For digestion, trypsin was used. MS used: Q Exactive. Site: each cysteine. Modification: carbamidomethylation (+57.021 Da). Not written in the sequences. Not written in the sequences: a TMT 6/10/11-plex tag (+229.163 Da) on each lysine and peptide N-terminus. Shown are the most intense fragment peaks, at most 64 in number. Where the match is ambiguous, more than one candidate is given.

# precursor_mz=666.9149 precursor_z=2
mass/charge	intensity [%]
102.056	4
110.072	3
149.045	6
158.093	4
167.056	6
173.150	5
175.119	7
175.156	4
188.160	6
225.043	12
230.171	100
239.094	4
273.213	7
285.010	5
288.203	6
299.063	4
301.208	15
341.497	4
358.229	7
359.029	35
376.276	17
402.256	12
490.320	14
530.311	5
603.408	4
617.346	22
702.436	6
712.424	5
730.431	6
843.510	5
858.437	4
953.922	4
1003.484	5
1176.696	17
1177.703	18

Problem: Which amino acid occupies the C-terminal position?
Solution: Lysine, K.

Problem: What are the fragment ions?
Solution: 230.171: cleaved tag, 273.213: a1, 301.208: b1, 376.276: y1, 402.256: b2, 490.320: y2, 530.311: b3, 603.408: y3, 617.346: b4, 702.436: a5, 712.424: b5-H2O, 730.431: b5, 843.510: b6

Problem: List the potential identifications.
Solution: ATQSLLNK (confidence 0.99)